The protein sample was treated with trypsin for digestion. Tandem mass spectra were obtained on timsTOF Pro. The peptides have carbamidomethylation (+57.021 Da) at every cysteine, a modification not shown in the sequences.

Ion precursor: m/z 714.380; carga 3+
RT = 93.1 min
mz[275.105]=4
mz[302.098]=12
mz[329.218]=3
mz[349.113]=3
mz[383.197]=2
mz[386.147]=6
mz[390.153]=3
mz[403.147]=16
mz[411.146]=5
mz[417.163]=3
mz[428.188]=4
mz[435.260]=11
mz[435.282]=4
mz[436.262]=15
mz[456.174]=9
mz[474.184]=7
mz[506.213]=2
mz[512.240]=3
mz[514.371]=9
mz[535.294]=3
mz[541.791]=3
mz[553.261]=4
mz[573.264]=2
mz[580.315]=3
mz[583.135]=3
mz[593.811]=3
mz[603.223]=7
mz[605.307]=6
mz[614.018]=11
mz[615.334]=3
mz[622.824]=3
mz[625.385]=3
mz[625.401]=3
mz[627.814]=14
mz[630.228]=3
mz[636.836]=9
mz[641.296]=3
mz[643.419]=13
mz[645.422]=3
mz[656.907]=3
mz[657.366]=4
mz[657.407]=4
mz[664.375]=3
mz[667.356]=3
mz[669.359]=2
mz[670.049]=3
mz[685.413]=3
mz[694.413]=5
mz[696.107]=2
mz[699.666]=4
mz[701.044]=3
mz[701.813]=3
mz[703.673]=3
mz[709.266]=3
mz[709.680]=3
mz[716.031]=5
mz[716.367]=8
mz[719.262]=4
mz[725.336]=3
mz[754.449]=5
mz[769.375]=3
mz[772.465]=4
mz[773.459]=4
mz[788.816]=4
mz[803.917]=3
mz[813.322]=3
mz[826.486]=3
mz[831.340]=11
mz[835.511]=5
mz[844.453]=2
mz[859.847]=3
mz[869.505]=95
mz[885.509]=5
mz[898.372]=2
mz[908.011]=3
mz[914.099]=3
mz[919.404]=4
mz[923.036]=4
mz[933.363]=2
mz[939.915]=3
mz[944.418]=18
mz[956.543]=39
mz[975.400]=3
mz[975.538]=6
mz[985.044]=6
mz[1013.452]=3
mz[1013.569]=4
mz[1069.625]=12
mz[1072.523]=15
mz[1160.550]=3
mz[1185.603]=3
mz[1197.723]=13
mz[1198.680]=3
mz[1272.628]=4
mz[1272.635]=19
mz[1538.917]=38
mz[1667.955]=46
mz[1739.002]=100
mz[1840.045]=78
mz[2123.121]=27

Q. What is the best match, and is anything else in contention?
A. DGETAEDLLKLSPEELLLR
Est. probability: 99%

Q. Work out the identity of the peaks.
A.
- y4, 514.371
- y5, 643.419
- y6, 772.465
- y7, 869.505
- y7^2, 435.260
- y8, 956.543
- y9, 1069.625
- y10, 1197.723
- y13, 1538.917
- y14, 1667.955
- y15, 1739.002
- y16, 1840.045
- y16^3, 614.018
- y17^2, 985.044
- y18^2, 1013.569
- b3, 302.098
- b4, 403.147
- b5, 474.184
- b6, 603.223
- b8, 831.340
- b9, 944.418
- b10, 1072.523
- b11, 1185.603
- b12, 1272.635
- y5-H2O, 625.401
- y6-H2O, 754.449
- b5-H2O, 456.174
- b8-H2O, 813.322
- b12-H2O^2, 627.814
- internal-KLS, 329.218
- internal-TAED, 417.163